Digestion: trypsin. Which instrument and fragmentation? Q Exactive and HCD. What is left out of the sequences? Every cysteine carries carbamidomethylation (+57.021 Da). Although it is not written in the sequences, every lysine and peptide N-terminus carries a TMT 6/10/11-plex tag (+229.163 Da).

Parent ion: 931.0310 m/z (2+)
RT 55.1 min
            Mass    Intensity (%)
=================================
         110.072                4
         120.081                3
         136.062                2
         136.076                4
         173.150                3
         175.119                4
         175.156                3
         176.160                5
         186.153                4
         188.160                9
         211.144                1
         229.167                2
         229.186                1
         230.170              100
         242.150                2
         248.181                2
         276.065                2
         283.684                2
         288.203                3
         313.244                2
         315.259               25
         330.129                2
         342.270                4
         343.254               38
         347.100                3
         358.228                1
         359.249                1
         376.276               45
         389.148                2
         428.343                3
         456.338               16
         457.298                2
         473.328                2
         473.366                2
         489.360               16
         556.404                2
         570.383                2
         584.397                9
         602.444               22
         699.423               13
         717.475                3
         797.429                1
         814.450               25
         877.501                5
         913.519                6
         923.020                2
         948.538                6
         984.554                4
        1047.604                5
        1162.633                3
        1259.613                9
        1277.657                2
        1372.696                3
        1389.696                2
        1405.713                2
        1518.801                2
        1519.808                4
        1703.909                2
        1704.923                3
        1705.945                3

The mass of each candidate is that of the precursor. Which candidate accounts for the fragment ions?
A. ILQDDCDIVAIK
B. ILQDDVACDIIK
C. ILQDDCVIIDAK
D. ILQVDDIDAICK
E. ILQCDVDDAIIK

Which one? B, ILQDDVACDIIK. Count the b and y ions that match: 13 for A, 20 for B, 11 for C, 9 for D and 11 for E.

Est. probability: 0.99
Fragment matches: [(230.170, "whole tag"), (376.276, "y(1)"), (343.254, "b(1)"), (315.259, "a(1)"), (814.450, "b(5)"), (602.444, "y(3)"), (456.338, "b(2)"), (489.360, "y(2)"), (699.423, "b(4)"), (1259.613, "b(9)"), (584.397, "b(3)"), (948.538, "y(6)"), (913.519, "b(6)"), (877.501, "y(5)"), (1047.604, "y(7)"), (984.554, "b(7)"), (1519.808, "y(11) 13C"), (1162.633, "y(8)"), (717.475, "y(4)"), (428.343, "a(2)"), (347.100, "internal ACD"), (1372.696, "b(10)"), (1518.801, "y(11)"), (556.404, "a(3)"), (389.148, "internal CDI"), (330.129, "internal DDV"), (1277.657, "y(9)"), (1405.713, "y(10)"), (242.150, "internal LQ"), (276.065, "internal CD"), (359.249, "y(1)-NH3"), (797.429, "b(5)-NH3")]